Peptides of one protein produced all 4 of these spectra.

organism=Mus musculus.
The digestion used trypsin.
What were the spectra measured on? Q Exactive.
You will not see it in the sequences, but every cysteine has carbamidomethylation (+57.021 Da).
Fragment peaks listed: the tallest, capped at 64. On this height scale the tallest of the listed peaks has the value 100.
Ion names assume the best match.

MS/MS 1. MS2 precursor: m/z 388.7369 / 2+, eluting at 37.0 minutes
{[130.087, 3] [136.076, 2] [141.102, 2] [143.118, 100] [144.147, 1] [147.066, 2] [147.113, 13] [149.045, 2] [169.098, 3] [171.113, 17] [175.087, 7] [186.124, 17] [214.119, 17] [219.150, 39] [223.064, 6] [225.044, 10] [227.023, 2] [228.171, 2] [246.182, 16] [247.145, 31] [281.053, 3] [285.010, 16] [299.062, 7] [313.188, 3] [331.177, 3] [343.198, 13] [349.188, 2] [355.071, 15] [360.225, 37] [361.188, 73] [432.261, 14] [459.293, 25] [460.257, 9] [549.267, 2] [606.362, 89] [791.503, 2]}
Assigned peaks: 147.11 (y1 +K), 246.18 (y2 +V), 360.23 (y3 +N), 459.29 (y4 +V), 606.36 (y5 +F), 171.11 (b2 +AV), 130.09 (y1-NH3), 228.17 (y2-H2O), 343.20 (y3-NH3), 143.12 (a2), 186.12 (internal VN-CO), 214.12 (internal VN), 219.15 (internal VF-CO), 247.15 (internal VF), 313.19 (internal VNV), 361.19 (internal FVN), 460.26 (internal VFVN)
Ranked matches:
  AVFVNVK	good

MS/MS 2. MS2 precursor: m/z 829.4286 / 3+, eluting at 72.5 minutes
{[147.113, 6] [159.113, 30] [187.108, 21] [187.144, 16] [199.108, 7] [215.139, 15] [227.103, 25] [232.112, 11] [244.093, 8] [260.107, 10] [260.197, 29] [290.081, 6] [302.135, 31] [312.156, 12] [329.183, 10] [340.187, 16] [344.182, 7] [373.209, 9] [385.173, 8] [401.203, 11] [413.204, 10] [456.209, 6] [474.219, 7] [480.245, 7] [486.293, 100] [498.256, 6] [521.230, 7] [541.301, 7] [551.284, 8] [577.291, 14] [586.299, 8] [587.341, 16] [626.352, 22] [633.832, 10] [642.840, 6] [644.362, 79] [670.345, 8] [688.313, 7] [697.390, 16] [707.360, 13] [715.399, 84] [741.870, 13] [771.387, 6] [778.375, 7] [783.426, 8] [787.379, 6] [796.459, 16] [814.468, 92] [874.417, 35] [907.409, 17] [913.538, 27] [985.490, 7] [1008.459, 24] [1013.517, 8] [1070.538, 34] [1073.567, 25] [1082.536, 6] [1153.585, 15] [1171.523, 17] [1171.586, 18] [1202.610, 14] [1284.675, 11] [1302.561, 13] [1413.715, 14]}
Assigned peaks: 147.11 (y1 +K), 260.20 (y2 +L), 486.29 (y4 +PE), 587.34 (y5 +T), 644.36 (y6 +G), 715.40 (y7 +A), 814.47 (y8 +V), 913.54 (y9 +V), 1073.57 (y10 +C), 1202.61 (y11 +E), 187.11 (b2 +SV), 302.14 (b3 +D), 401.20 (b4 +V), 874.42 (b8), 1070.54 (b10 +PV), 1171.59 (b11 +T), 586.30 (b11 2+), 1284.68 (b12 +L), 642.84 (b12 2+), 1413.72 (b13 +E), 707.36 (b13 2+), 787.38 (b14 2+ +C), 626.35 (y6-H2O), 697.39 (y7-H2O), 796.46 (y8-H2O), 1153.59 (b11-H2O), 577.29 (b11-H2O 2+), 633.83 (b12-H2O 2+), 778.38 (b14-H2O 2+), 159.11 (a2), 373.21 (a4), 187.14 (internal TL-CO), 199.11 (internal TP), 215.14 (internal TL), 227.10 (internal PE), 232.11 (internal CV-CO), 260.11 (internal CV), 290.08 (internal EC), 312.16 (internal DPV), 329.18 (internal VAGT), 340.19 (internal PEL), 344.18 (internal TLE), 385.17 (internal GTPE), 413.20 (internal DPVT), 474.22 (internal TEKD)
Ranked matches:
  SVDVTEKDPVTLECVVAGTPELK	firm

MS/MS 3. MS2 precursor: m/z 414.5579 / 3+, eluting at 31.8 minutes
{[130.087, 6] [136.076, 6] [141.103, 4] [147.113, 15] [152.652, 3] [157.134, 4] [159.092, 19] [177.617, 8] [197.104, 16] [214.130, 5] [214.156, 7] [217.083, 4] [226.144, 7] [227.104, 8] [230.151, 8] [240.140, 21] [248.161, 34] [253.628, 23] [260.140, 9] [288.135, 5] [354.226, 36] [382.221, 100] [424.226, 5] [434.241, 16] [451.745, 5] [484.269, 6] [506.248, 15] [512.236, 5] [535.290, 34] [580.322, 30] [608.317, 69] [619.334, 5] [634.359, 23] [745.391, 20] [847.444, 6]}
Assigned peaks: 147.11 (y1 +K), 248.16 (y2 +T), 434.24 (y3 +W), 535.29 (y4 +T), 634.36 (y5 +V), 214.13 (b2 +GR), 382.22 (b4 +PA), 240.14 (b5 2+ +P), 608.32 (b6 +E), 130.09 (y1-NH3), 230.15 (y2-H2O), 745.39 (y6-H2O), 197.10 (b2-NH3), 354.23 (a4), 580.32 (a6), 227.10 (internal PE), 260.14 (internal TW-CO), 288.14 (internal TW), 159.09 (W immonium)
Ranked matches:
  GRPAPEVTWTK	firm

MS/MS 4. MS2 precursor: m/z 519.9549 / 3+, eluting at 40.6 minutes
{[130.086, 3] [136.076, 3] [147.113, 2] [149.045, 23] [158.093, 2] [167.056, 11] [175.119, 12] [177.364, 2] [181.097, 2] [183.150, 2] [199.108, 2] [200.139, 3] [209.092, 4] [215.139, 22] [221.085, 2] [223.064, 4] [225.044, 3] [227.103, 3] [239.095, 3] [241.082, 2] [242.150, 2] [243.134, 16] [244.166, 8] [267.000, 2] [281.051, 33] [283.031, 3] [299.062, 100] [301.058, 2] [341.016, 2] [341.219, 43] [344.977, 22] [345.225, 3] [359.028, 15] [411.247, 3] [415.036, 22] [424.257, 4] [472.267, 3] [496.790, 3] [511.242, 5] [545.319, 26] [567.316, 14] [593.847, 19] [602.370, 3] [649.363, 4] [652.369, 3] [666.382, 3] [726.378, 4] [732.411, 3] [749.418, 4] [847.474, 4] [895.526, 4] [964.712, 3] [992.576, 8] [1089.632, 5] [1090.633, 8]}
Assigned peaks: 147.11 (y1 +K), 244.17 (y2 +P), 341.22 (y3 +P), 567.32 (y5 +PE), 666.38 (y6 +V), 895.53 (y8 +TK), 992.58 (y9 +P), 496.79 (y9 2+), 1089.63 (y10 +P), 545.32 (y10 2+), 593.85 (y11 2+ +P), 243.13 (b2 +IE), 130.09 (y1-NH3), 215.14 (a2), 424.26 (internal PPTK), 652.37 (internal PTKVPE)
Ranked matches:
  IEEPPPTKVPEPPK	firm

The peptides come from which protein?
Titin (Ttn, A2ASS6).